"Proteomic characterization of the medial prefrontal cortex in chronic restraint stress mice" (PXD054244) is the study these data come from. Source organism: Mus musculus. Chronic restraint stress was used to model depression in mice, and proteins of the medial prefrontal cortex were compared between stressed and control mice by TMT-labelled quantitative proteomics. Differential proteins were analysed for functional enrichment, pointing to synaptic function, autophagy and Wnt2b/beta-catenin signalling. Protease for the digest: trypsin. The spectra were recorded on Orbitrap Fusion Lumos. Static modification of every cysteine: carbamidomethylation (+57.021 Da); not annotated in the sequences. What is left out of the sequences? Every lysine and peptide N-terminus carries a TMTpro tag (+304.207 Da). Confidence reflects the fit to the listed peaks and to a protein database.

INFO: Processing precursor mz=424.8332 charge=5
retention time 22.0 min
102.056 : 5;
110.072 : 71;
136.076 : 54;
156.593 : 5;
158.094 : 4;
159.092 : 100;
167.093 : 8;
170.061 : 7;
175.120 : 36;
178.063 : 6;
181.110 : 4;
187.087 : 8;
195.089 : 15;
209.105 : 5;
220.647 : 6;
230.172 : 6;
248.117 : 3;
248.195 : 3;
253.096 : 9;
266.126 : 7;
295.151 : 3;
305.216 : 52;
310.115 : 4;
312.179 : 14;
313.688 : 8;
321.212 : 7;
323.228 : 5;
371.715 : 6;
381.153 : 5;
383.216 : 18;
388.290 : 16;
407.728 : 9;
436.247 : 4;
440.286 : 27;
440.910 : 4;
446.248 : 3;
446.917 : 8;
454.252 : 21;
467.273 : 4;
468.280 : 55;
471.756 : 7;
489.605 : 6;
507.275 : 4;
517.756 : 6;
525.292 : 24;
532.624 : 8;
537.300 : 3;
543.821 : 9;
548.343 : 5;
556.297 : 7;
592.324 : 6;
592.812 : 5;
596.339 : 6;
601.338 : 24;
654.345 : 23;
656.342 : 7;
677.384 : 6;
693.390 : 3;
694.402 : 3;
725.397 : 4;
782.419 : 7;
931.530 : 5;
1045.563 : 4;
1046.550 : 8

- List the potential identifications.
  {"YWAGHDKEAAAHR": "high"}

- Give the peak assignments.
  y_1 +R at 175.120, y_2 +H at 312.179, y_2(2+) at 156.593, y_3 +A at 383.216, y_4 +A at 454.252, y_5 +A at 525.292, y_7(2+) +KE at 543.821, y_8(2+) +D at 601.338, y_9(3+) +H at 446.917, b_1 +Y at 468.280, b_3 +WA at 725.397, b_4 +G at 782.419, b_6(2+) +HD at 517.756, b_7(3+) +K at 489.605, b_8(3+) +E at 532.624, b_9(3+) +A at 556.297, y_1-NH3 at 158.094, y_2-NH3 at 295.151, y_4-H2O at 436.247, y_8-H2O(2+) at 592.324, a_1 at 440.286, int. GH-CO at 167.093, int. AH-CO at 181.110, int. GH at 195.089, int. AH at 209.105, int. HD at 253.096, int. AGH at 266.126, int. GHD at 310.115, int. AGHD at 381.153, int. DKE at 677.384, E immonium at 102.056, H immonium at 110.072, Y immonium at 136.076, W immonium at 159.092, whole tag at 305.216